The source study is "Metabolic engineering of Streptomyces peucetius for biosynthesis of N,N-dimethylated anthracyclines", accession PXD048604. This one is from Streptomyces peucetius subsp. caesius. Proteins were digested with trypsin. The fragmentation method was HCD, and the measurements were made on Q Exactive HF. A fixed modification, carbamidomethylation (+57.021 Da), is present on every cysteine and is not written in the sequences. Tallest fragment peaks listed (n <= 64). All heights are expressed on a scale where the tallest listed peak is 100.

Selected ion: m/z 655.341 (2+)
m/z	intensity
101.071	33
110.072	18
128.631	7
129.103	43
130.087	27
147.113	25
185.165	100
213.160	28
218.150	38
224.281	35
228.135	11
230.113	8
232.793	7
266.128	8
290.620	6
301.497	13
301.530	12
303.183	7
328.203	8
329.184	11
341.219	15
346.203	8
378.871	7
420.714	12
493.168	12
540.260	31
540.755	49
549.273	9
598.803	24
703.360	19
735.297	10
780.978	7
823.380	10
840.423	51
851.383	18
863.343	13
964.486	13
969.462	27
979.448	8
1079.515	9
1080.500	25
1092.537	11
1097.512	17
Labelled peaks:
ion	m/z
Imm-Q	101.071
Imm-H	110.072
y1-H2O	129.103
y1-NH3	130.087
y1	147.113
a2	185.165
b2	213.160
y2	218.150
int VQ	228.135
y3-NH3	329.184
b3	341.219
y3	346.203
y7^2	420.714
y9-H2O^2	540.260
y9-NH3^2	540.755
y9^2	549.273
y10^2	598.803
y6	703.360
y7-NH3	823.380
y7	840.423
b7	851.383
b8	964.486
y8	969.462
y9-H2O	1079.515
y9-NH3	1080.500
b9	1092.537
y9	1097.512
Match: IVQEHDELQAK (0.99)
Modified residues: none
Chemical formula: C56H92N16O20
Bonds covered: 9 of 10
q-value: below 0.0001
From protein: DNA gyrase subunit A (gyrA, A0ABY6I8N7)
Location: 458-468
Neutral mass: 1308.667 Da
Residues the ladder does not order: D6-E7